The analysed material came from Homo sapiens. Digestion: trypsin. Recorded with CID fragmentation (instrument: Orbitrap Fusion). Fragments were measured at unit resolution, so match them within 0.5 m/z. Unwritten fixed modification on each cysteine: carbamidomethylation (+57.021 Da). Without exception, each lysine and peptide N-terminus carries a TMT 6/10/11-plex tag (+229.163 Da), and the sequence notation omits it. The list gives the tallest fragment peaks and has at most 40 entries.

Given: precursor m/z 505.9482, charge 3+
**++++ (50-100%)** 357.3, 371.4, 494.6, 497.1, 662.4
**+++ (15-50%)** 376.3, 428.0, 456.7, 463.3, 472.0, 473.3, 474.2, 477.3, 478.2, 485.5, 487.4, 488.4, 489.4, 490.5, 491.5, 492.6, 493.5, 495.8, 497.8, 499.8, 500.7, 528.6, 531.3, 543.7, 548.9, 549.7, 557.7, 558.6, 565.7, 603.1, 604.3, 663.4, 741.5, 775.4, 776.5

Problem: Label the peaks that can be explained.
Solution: b(4)(2+) 371.4 | b(5)(2+) 428.0 | y(7)(2+) 456.7 | b(6)(2+) 493.5 | y(4) 531.3 | b(7)-H2O(2+) 548.9 | b(7)(2+) 557.7 | b(3) 604.3 | y(5) 662.4 | y(5) 13C 663.4 | b(4) 741.5 | y(6) 775.4 | y(6) 13C 776.5

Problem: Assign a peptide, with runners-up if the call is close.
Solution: VQFHLMELNR
Match confidence: 0.95